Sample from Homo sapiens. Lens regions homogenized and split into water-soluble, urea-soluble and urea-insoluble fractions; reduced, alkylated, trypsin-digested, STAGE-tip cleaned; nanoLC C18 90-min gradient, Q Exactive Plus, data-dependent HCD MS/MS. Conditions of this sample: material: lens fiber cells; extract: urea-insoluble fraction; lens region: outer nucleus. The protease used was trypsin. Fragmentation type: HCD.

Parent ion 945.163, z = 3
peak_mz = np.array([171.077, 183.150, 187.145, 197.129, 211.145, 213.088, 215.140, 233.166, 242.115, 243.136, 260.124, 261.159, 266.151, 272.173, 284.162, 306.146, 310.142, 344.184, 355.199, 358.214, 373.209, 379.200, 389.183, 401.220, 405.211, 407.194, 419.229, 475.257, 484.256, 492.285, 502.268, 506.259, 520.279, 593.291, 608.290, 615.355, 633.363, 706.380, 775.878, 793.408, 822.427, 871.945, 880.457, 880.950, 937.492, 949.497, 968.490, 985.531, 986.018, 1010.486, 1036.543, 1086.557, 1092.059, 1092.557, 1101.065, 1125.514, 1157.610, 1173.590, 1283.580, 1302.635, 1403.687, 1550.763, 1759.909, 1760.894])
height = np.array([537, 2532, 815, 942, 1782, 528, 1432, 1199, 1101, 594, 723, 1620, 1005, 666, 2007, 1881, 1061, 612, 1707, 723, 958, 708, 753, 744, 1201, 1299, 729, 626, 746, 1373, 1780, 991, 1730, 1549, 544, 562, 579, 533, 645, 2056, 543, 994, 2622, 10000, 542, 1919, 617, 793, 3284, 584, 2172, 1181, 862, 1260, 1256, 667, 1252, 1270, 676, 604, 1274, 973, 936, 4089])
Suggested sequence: LTSAFIETPIPLFTQ(deam)SHGVSLSTGSGGK [99%]
Modifications: deamidation on Q15
Molecular formula: C127H201N31O42
Monoisotopic mass: 2832.4545 Da
Matched intensity: 81%
Backbone bonds with an ion: 20 of 27
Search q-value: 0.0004
Protein match: Filensin (BFSP1, Q12934)
Organism: Homo sapiens
Precursor neutral mass: 2832.467 Da
Order not fixed by the main ion series: L1-T2, S3-A4, P11-L12, G18-V19, G24-S25, G26-K28
Explained peaks:
int PI-CO 183.150
a2 187.145
b2-H2O 197.129
int PI 211.145
b2 215.140
int TSA-H2O 242.115
int IE 243.136
int TSA 260.124
y3 261.159
b3-H2O 284.162
int SAF 306.146
int IET 344.184
b4-H2O 355.199
int PLF 358.214
b4 373.209
y5 405.211
int TSAF 407.194
int SAFI 419.229
y11(2+) 475.257
a5 492.285
b5-H2O 502.268
y6 506.259
b5 520.279
y7 593.291
b6-H2O 615.355
b6 633.363
y8 706.380
y16(2+) 775.878
y9 793.408
y18-H2O(2+) 871.945
y18(2+) 880.950
y19(2+) 937.492
y11 949.497
y20(2+) 986.018
y21(2+) 1036.543
y12 1086.557
y22-H2O(2+) 1092.059
y22-NH3(2+) 1092.557
y22(2+) 1101.065
y23(2+) 1157.610
y13 1173.590
y14 1302.635
y15 1403.687
y16 1550.763
y18 1760.894